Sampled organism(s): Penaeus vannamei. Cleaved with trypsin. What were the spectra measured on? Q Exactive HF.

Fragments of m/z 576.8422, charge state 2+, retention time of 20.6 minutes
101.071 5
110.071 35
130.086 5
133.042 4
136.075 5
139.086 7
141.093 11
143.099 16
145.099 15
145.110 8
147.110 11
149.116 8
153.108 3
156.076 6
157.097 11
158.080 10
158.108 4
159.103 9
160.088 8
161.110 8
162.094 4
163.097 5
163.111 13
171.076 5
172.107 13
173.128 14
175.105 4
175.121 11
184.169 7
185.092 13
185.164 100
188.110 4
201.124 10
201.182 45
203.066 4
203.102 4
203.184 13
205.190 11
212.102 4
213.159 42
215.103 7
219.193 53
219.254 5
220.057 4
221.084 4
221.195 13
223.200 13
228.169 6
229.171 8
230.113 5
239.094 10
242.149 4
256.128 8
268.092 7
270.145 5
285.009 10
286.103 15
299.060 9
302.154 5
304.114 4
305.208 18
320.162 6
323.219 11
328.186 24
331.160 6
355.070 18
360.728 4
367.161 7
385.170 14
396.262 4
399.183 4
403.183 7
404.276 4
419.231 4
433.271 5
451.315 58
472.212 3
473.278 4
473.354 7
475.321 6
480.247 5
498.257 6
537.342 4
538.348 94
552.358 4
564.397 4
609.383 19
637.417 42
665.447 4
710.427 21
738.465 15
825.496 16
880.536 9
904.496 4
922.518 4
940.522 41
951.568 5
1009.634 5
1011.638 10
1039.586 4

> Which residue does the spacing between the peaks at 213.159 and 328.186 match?
The distance between the peaks is 115.027, which fits the residue mass of aspartate (D), 115.027.

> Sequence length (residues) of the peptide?
The peptide has 8 residues.

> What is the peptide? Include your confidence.
- IVDSTVSK[+304.2054], confident, 99%

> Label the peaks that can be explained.
185.164: a(2), 213.159: b(2), 286.103: int(DST-H2O), 304.114: int(DST), 328.186: b(3), 360.728: y(4)-H2O++, 403.183: int(VDST), 451.315: y(1), 498.257: b(5)-H2O, 538.348: y(2), 637.417: y(3), 738.465: y(4), 825.496: y(5), 922.518: y(6)-H2O, 940.522: y(6), 1039.586: y(7)

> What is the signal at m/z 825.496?
m/z 825.496 represents y(5), namely the last 5 residues (STVSK), charge 1+.

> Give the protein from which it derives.
Putative tropinone reductase 2-like (C7M84_014137, A0A423SU62), residues 106 to 113.